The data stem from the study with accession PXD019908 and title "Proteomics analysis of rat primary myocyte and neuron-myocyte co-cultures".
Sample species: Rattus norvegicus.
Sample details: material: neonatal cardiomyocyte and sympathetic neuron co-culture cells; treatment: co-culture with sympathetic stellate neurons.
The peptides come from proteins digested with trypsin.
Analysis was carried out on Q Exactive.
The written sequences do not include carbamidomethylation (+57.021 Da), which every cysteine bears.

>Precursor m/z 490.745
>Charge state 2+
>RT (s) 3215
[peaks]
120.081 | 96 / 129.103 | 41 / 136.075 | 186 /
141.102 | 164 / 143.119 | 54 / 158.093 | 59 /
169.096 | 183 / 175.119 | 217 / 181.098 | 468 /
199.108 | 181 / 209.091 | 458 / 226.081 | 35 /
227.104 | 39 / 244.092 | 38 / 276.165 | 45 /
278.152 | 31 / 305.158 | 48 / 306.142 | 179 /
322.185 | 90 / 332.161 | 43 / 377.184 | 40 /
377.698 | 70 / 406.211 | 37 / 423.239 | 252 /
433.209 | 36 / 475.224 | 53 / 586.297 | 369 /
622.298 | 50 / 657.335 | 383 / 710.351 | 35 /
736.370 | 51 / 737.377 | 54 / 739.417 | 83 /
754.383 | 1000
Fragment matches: {"y(1) +R": 175.119, "y(2) +F": 322.185, "y(3) +T": 423.239, "y(4) +Y": 586.297, "y(5) +A": 657.335, "y(6) +P": 754.383, "y(6)++": 377.698, "b(2) +EP": 227.104, "y(1)-NH3": 158.093, "y(2)-NH3": 305.158, "y(3)-NH3": 406.211, "y(6)-H2O": 736.370, "b(2)-H2O": 209.091, "b(3)-H2O": 306.142, "b(4)-H2O": 377.184, "a(2)": 199.108, "internal PA-CO": 141.102, "internal PA": 169.096, "internal PAY": 332.161, "internal PAYT": 433.209, "Imm-F": 120.081, "Imm-Y": 136.075}
Matches:
1) EPPAYTFR 99%
Modified residues: none
Explained intensity: 81%
Cleavages seen: 6 of 7
Observed mass: 979.475 Da
Order not shown by the fragments: E1-P2